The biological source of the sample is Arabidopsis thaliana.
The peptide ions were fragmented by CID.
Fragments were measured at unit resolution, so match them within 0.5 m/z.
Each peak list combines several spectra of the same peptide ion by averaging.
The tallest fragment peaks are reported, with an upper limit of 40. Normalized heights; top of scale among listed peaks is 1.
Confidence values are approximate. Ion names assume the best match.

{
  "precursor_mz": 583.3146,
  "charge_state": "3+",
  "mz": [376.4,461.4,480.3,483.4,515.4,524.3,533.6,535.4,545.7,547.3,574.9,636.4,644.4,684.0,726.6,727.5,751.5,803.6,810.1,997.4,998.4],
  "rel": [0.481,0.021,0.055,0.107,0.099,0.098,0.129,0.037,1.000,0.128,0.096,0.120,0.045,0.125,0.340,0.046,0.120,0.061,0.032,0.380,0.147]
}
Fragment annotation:
- y5, 751.5
- y5++, 376.4
- y7++ +YD, 515.4
- b4, 547.3
- b8, 997.4
- b10++ +K(itraq4)P, 684.0
- y4-H2O, 461.4
- b8 isotope, 998.4
Candidates:
  (itraq4)-EAAMATYDK(itraq4)PIHI	90%
Mods: an iTRAQ 4-plex tag on the N-terminus and an iTRAQ 4-plex tag on K9; Chemical formula: C73[13C]6H126N18[15N]2O22S; Theoretical neutral mass: 1746.9218 Da; Bond coverage: 4 of 12; From protein: Dihydrolipoyl dehydrogenase 1, mitochondrial (LPD1, Q9M5K3); Position in protein: 495-507; Protein's organism: Arabidopsis thaliana